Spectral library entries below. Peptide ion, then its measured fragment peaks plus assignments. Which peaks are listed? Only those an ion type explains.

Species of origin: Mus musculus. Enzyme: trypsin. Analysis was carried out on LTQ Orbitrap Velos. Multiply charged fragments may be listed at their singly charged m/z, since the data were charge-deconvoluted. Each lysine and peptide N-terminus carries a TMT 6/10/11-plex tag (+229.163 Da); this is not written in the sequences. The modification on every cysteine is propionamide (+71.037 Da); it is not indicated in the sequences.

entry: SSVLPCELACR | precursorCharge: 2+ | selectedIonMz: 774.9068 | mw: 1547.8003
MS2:
112.087=6% (immonium R-NH3)
175.119=40% (y1)
230.170=67% (cleaved tag)
244.111=12% (internal PC-CO)
272.107=12% (internal PC)
289.208=9% (a1)
317.203=19% (b1)
332.139=23% (y2-NH3)
401.149=26% (internal PCE)
403.176=6% (y3-NH3)
404.235=44% (b2)
475.308=35% (a3)
503.304=66% (b3)
514.231=21% (internal LPCE)
533.287=22% (y4)
585.273=11% (internal PCELA)
616.387=100% (b4)
887.484=8% (b6)
916.400=7% (y7-NH3)
933.429=72% (y7)
988.537=6% (a7)
1016.530=24% (b7)
1046.512=14% (y8)
1232.615=21% (y10)
1548.810=91% (p)
//
Estimated probability: 0.99

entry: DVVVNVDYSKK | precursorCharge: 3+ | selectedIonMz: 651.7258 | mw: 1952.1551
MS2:
230.170=5% (cleaved tag)
345.197=2% (b1)
376.277=3% (y1)
444.267=2% (b2)
543.333=3% (b3)
642.407=1% (b4)
656.394=1% (y7 2+)
756.443=2% (b5)
970.541=5% (b7)
983.630=8% (y4)
1410.831=1% (y8)
1509.906=1% (y9)
1608.980=1% (y10)
1953.163=100% (p)
//
Estimated probability: 0.99

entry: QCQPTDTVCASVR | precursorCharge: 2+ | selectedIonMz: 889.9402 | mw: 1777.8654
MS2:
175.120=61% (y1)
230.171=94% (cleaved tag)
330.233=47% (a1)
358.230=56% (b1)
532.275=39% (b2)
632.341=45% (a3)
660.334=66% (b3)
806.421=76% (y7)
973.467=37% (b6)
1074.505=19% (b7)
1119.555=100% (y10)
1421.672=25% (y12)
1778.879=90% (p)
//
Estimated probability: 0.99